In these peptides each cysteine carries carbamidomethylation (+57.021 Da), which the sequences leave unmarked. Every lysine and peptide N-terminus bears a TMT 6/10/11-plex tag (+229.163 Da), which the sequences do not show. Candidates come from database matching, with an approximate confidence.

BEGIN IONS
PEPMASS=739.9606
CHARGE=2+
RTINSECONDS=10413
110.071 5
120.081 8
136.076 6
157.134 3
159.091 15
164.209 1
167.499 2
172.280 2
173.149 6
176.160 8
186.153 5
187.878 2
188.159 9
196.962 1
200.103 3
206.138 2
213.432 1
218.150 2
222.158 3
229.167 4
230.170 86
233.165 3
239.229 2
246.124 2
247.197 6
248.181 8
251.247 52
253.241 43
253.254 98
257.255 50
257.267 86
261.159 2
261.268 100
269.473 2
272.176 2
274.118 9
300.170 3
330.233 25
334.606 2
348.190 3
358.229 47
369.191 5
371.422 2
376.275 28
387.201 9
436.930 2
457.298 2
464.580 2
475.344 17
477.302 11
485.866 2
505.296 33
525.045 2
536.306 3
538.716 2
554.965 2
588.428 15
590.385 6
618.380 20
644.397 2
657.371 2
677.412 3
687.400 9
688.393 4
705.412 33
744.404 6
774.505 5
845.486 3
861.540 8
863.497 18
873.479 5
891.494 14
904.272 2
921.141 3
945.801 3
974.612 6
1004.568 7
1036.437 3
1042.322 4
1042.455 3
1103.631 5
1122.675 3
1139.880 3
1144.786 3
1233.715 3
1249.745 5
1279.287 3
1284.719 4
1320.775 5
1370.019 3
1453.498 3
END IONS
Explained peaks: immonium F 120.081 | immonium W 159.091 | cleaved tag 230.170 | a_1 330.233 | internal FLS 348.190 | b_1 358.229 | internal LSW-H2O 369.191 | y_1 376.275 | internal LSW 387.201 | y_2 475.344 | a_2 477.302 | b_2 505.296 | y_3 588.428 | a_3 590.385 | b_3 618.380 | b_4-H2O 687.400 | b_4-NH3 688.393 | b_4 705.412 | y_4 774.505 | y_5 861.540 | a_5 863.497 | b_5-H2O 873.479 | b_5 891.494 | b_6 1004.568
Possible sequences:
1. QFLSWLVK (0.99)
Calculated mass: 1477.9063 Da
Mass error: +0.3 ppm
Intensity explained: 41%
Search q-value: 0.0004
Protein match: Upf1 domain-containing protein (MGAL_10B036587, A0A8B6EBF9)
Taxon: Mytilus galloprovincialis
Observed mass: 1477.907 Da
Order not fixed by the main ion series: none

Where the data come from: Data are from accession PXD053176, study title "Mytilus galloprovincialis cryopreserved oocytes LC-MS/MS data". Organism(s): Mytilus galloprovincialis. Proteins were digested with trypsin. Mass spectrometer used: LTQ Orbitrap Elite.